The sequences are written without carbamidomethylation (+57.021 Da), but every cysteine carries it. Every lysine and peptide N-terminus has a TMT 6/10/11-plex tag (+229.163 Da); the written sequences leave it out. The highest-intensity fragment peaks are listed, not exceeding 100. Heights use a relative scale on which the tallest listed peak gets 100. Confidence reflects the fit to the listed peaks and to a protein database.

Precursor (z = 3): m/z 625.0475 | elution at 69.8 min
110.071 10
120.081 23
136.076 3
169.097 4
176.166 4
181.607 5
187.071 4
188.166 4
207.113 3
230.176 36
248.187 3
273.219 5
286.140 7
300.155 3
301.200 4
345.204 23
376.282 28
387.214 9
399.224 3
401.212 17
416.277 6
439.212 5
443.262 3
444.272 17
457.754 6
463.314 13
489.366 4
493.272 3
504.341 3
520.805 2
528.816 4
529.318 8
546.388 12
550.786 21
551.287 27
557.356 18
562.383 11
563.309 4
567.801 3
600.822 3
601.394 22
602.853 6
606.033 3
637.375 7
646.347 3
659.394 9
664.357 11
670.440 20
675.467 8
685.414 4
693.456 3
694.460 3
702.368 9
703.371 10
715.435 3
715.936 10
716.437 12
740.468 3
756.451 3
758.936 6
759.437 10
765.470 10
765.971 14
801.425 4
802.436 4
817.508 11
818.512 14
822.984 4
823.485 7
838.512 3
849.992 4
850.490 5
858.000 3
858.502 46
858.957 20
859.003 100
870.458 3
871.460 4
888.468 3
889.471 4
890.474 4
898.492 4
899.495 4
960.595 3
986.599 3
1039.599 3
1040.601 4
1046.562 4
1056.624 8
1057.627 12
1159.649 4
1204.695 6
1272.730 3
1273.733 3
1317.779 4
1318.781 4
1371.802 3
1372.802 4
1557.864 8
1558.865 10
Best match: DVILFPAMRPQK (high)
Formula: C81[13C]8H147N19[15N]2O20S; Mass error: +7.8 ppm; Backbone bonds with an ion: 8 of 11; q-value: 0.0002; Protein match: Lysine--tRNA ligase, heat inducible (lysU, P0A8N6); Location: 494-505
Annotated peaks:
- y(1)+, 376.282
- y(2)+, 504.341
- y(3)+, 601.394
- y(3)++, 301.200
- y(7)+, 1056.624
- y(7)++, 528.816
- y(10)++, 715.435
- b(1)+, 345.204
- b(2)+, 444.272
- b(3)+, 557.356
- b(4)+, 670.440
- b(5)+, 817.508
- b(9)+, 1272.730
- b(10)++, 685.414
- y(4)-NH3+, 740.468
- y(7)-NH3+, 1039.599
- y(11)-NH3++, 756.451
- a(2)+, 416.277
- immonium F, 120.081
- b(9)+ 13C, 1273.733

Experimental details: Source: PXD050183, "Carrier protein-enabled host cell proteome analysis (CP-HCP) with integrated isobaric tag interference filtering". This sample is of Escherichia coli origin. Experimental condition: strain: DH5-alpha; material: cell lysate digest; medium: LB broth. Proteins were cut into peptides with trypsin. Spectra from Orbitrap Fusion, fragmentation method HCD.